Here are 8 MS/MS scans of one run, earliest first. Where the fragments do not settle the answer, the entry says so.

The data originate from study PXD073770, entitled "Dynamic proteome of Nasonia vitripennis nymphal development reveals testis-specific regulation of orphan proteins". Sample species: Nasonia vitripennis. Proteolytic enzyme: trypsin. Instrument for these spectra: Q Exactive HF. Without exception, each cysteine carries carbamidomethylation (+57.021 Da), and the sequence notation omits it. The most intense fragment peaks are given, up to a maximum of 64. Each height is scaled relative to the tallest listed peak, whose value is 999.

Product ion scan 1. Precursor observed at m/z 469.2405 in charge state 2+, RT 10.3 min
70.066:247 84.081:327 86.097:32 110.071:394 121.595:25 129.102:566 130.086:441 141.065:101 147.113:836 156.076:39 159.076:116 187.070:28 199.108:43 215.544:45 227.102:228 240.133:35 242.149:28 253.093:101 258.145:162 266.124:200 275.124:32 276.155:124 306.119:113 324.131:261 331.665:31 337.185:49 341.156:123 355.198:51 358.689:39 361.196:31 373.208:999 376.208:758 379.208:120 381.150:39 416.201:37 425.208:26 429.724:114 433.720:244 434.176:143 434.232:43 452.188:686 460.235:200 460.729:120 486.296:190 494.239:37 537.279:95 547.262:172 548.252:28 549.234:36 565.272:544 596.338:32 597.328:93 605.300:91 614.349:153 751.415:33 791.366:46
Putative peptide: ADHQIPEK
Reliability: 99%
Cleavages seen: 7 of 7; Peptide ends: one end was not made by the enzyme
Labelled peaks: 373.21 (y3) | 147.11 (y1) | 376.21 (y6²⁺) | 452.19 (b4) | 129.10 (y1-H2O) | 565.27 (b5) | 130.09 (y1-NH3) | 110.07 (immonium H) | 84.08 (immonium K-NH3) | 324.13 (b3) | 70.07 (immonium P) | 433.72 (y7²⁺) | 227.10 (internal PE) | 460.24 (p-H2O²⁺) | 266.12 (internal HQ) | 486.30 (y4) | 547.26 (b5-H2O) | 258.15 (y2-H2O) | 614.35 (y5) | 434.18 (b4-H2O) | 276.16 (y2) | 379.21 (internal HQI) | 460.73 (p-NH3²⁺) | 159.08 (a2) | 306.12 (b3-H2O) | 253.09 (internal DH) | 537.28 (a5) | 597.33 (y5-NH3) | 355.20 (y3-H2O) | 791.37 (b7) | 199.11 (internal PE-CO) | 381.15 (internal DHQ) | 751.42 (y6) | 596.34 (y5-H2O) | 86.10 (immonium L/I) | 331.67 (b6²⁺) | 242.15 (internal QI) | 187.07 (b2) | 425.21 (y7-NH3²⁺)

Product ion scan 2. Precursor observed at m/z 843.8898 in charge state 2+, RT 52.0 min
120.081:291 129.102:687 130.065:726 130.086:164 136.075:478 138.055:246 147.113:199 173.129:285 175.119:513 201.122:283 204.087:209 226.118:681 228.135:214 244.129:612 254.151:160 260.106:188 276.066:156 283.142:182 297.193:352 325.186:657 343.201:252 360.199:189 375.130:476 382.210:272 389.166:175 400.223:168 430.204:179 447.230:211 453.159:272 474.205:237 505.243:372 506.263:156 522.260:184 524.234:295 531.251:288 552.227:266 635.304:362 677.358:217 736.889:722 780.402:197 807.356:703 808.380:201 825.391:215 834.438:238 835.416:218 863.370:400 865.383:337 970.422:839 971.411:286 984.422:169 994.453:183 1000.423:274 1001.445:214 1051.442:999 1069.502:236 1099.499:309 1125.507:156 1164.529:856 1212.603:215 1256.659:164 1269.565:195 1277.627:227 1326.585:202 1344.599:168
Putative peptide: AATVGW(diox)VYGDSTSGQR
Reliability: 90%
Cleavages seen: 11 of 15
Labelled peaks: 970.42 (y9) | 807.36 (y8) | 226.12 (b3-H2O) | 325.19 (b4-H2O) | 244.13 (b3) | 175.12 (y1) | 136.08 (immonium Y) | 635.30 (y6) | 531.25 (y5-NH3) | 382.21 (b5-H2O) | 343.20 (b4) | 1069.50 (y10) | 447.23 (y4) | 1326.59 (y12-H2O) | 808.38 (y15²⁺) | 1269.57 (y11-H2O) | 360.20 (y3) | 430.20 (y4-NH3) | 1344.60 (y12) | 400.22 (b5)

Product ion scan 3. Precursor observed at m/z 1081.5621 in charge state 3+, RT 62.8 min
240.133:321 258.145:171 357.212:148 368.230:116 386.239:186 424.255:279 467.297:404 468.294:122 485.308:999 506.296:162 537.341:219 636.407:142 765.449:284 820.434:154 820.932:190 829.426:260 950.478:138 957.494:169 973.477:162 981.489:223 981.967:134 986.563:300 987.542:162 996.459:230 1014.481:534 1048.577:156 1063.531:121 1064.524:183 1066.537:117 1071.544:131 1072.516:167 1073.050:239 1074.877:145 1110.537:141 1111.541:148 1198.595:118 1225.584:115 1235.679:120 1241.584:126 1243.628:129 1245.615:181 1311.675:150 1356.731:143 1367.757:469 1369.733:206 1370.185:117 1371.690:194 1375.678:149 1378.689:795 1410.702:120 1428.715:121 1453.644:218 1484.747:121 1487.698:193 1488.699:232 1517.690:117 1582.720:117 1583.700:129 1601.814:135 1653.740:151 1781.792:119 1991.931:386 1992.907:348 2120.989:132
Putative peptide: EKKVPVAGVIVEPIQAEGGDNHGSPYFFQK at M+2
Reliability: 90%
Cleavages seen: 11 of 29
Labelled peaks: 485.31 (b4) | 1378.69 (y26²⁺) | 467.30 (b4-H2O) | 1991.93 (y18) | 240.13 (b2-H2O) | 424.26 (internal PVAGV) | 829.43 (y6) | 996.46 (y18²⁺) | 537.34 (internal PVAGVI) | 1453.64 (y13) | 386.24 (b3) | 258.15 (b2) | 973.48 (y8) | 1653.74 (y15) | 1111.54 (y9 13C) | 1074.88 (p-H2O³⁺) | 1110.54 (y9) | 2120.99 (y19) | 1781.79 (y16) | 1370.19 (y26-NH3²⁺) | 368.23 (b3-H2O)

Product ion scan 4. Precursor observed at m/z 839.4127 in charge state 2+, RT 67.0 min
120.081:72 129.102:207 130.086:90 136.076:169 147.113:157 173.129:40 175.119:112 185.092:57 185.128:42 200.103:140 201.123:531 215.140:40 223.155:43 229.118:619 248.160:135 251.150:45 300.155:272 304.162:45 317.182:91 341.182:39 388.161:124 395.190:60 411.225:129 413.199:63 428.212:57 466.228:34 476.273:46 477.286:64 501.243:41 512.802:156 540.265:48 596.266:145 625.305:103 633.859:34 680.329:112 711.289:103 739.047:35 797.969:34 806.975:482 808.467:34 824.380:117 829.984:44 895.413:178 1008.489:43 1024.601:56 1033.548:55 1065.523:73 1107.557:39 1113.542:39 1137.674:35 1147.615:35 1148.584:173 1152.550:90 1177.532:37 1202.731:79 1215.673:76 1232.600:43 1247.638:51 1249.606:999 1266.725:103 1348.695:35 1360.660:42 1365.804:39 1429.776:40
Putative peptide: DLAQPSGLAIDYEER at M+1
Reliability: 99%
Cleavages seen: 12 of 14
Labelled peaks: 1249.61 (y11) | 229.12 (b2) | 201.12 (a2) | 300.16 (b3) | 895.41 (y7) | 136.08 (immonium Y) | 596.27 (y4) | 200.10 (internal AQ) | 824.38 (y6) | 680.33 (y12-H2O²⁺) | 175.12 (y1) | 625.31 (y11²⁺) | 711.29 (y5) | 1152.55 (y10) | 1065.52 (y9) | 185.09 (internal PS) | 428.21 (b4) | 304.16 (y2) | 1008.49 (y8) | 185.13 (internal LA)

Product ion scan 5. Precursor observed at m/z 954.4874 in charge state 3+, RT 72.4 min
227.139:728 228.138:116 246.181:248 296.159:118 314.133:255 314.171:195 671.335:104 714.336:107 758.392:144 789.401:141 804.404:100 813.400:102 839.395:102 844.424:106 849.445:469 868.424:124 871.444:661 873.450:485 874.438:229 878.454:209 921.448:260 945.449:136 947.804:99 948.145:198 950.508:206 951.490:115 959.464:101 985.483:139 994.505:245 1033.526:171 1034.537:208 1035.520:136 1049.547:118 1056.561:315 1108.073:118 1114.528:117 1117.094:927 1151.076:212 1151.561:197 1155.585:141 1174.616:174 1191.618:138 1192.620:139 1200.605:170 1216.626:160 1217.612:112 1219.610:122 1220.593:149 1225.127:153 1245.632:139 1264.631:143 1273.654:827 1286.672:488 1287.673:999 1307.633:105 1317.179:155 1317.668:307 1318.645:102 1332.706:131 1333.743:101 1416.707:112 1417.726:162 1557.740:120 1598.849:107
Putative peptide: EAERLDVTAENLTDFVGKPVFTHDR at M+2
Reliability: 90%
Cleavages seen: 9 of 24
Labelled peaks: 871.44 (y7) | 873.45 (y15²⁺) | 1056.56 (y9) | 1034.54 (b19-H2O²⁺) | 948.15 (p-NH3³⁺) | 1417.73 (y12) | 985.48 (b9) | 1557.74 (b14) | 1114.53 (b10) | 714.34 (b6) | 671.34 (b12²⁺) | 813.40 (b7) | 947.80 (p-H2O³⁺)

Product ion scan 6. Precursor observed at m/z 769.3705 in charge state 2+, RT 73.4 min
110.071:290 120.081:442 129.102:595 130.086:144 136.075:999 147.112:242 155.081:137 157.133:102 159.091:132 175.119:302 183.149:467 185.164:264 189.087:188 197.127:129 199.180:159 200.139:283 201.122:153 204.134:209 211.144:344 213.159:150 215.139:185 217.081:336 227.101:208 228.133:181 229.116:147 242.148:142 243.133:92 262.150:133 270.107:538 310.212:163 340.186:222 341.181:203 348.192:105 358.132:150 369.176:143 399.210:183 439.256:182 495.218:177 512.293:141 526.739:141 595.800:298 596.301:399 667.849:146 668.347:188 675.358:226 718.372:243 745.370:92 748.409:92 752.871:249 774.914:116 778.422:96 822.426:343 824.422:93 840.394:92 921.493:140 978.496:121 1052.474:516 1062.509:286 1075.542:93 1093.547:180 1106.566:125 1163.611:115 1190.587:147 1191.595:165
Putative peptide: SSNSVDEMLEQIGK at M+1
Reliability: 45%
Labelled peaks: 129.10 (y1-H2O) | 1062.51 (y9) | 147.11 (y1) | 204.13 (y2) | 358.13 (b4-H2O) | 130.09 (y1-NH3)

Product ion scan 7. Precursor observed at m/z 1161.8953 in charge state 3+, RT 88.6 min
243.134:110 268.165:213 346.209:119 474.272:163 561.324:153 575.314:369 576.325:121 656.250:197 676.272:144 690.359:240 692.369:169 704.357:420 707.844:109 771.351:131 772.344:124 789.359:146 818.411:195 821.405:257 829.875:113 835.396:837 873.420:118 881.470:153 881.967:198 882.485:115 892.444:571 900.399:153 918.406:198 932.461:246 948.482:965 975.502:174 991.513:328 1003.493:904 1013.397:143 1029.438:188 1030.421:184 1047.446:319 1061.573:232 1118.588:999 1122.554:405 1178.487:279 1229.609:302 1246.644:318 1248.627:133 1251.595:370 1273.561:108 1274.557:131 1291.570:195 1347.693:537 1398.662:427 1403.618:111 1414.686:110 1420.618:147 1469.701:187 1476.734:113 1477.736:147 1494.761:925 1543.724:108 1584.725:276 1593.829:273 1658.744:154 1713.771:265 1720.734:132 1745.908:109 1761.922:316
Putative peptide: TTTNEELEEMLEQGNPAVFTQGIIMETQQAK at M+3
Reliability: 85%
Other candidates: TTTNEELEEMLEQGN(deam)PAVFTQGIIMETQQAK at M+2 - 10%
A deamidated peptide is hard to tell from a heavier isotope of the unmodified one.
Cleavages seen: 19 of 30
Labelled peaks (best match): 1118.59 (y10) | 948.48 (y8) | 1494.76 (y13) | 835.40 (y7) | 1347.69 (y12) | 704.36 (y6) | 575.31 (y5) | 1047.45 (b9) | 1246.64 (y11) | 1761.92 (y16) | 1229.61 (y11-NH3) | 1178.49 (b10) | 1593.83 (y14) | 1061.57 (y9) | 268.17 (internal PAV) | 881.97 (y16²⁺ 13C) | 918.41 (b8) | 1291.57 (b11) | 1029.44 (b9-H2O) | 1030.42 (b9-NH3) | 900.40 (b8-H2O) | 881.47 (y16²⁺) | 1420.62 (b12) | 1477.74 (y13-NH3) | 789.36 (b7) | 676.27 (b6) | 1274.56 (b11-H2O 13C) | 771.35 (b7-H2O) | 346.21 (y3) | 243.13 (internal EL) | 1273.56 (b11-H2O)

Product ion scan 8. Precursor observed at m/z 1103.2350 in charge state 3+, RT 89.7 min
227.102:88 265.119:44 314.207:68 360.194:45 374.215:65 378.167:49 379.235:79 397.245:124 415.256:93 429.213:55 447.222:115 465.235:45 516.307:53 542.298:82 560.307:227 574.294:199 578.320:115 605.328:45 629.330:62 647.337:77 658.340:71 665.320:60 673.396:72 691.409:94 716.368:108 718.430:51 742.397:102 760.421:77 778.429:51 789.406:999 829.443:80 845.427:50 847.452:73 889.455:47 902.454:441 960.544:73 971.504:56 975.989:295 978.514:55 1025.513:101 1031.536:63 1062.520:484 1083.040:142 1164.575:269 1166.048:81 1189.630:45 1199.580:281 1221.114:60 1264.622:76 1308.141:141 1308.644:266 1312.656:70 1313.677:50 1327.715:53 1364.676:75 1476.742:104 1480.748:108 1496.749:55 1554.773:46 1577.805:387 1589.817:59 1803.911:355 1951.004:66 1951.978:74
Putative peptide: SLITYISSLYDVFPEPPAIHPLYDAEAQR at M+2
Reliability: 99%
Cleavages seen: 18 of 28
Labelled peaks: 789.41 (y14²⁺) | 1062.52 (y9) | 902.45 (y16²⁺) | 1577.81 (y14) | 1803.91 (y16) | 975.99 (y17²⁺) | 1199.58 (y10) | 1164.58 (y20²⁺) | 1308.64 (y23²⁺ 13C) | 560.31 (b5-H2O) | 574.29 (y5) | 1083.04 (y19²⁺) | 1308.14 (y23²⁺) | 397.25 (b4-H2O) | 578.32 (b5) | 1480.75 (y13) | 1025.51 (y18²⁺) | 691.41 (b6) | 415.26 (b4) | 227.10 (internal PE) | 379.24 (internal PPAI) | 760.42 (b7-H2O) | 1264.62 (y22²⁺) | 1364.68 (y24²⁺) | 847.45 (b8-H2O) | 960.54 (b9-H2O) | 673.40 (b6-H2O) | 1312.66 (y11) | 314.21 (b3) | 1951.00 (y17) | 374.22 (y3) | 1221.11 (y21²⁺) | 1496.75 (y26²⁺) | 778.43 (b7) | 845.43 (y15-NH3²⁺) | 378.17 (internal YDV) | 605.33 (internal PEPPAI) | 465.24 (internal TYIS) | 265.12 (internal TY)